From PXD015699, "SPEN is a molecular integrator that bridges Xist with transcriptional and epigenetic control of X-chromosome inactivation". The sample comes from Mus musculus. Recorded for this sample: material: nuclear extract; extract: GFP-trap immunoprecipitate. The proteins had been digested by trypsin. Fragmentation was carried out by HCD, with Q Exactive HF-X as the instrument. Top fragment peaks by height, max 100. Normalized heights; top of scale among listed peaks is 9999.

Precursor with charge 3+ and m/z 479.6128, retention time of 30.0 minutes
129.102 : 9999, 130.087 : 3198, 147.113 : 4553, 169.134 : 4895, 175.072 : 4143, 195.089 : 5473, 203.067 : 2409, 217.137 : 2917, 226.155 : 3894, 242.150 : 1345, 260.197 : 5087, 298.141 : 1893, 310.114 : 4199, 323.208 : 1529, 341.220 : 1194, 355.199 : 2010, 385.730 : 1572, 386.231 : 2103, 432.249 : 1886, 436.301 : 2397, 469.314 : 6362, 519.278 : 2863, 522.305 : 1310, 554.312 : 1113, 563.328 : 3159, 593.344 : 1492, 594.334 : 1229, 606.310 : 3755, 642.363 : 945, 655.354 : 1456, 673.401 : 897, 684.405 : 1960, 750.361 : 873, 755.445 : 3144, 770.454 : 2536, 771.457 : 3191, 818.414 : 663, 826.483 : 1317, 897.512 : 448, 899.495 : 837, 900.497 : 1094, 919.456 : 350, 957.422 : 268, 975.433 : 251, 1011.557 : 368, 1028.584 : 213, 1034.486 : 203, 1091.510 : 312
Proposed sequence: QAIINAAASQPPKK
Est. probability: 0.98
Mods: none
Molecular formula: C63H109N19O19
Precursor mass error: +1.3 ppm
Share of listed intensity explained: 36%
Cleavages seen: 7 of 13
Precursor neutral mass: 1435.817 Da
Order not fixed by the main ion series: Q1-I4, S9-Q10, P11-K13
Assigned peaks:
129.102: y1-H2O
130.087: y1-NH3
147.113: y1
323.208: internal-PPK
341.220: internal-IIN
469.314: y4
522.305: b5-H2O
554.312: y11-NH3^2
593.344: b6-H2O
594.334: b6-NH3
684.405: y6
755.445: y7
826.483: y8
897.512: y9
1011.557: y10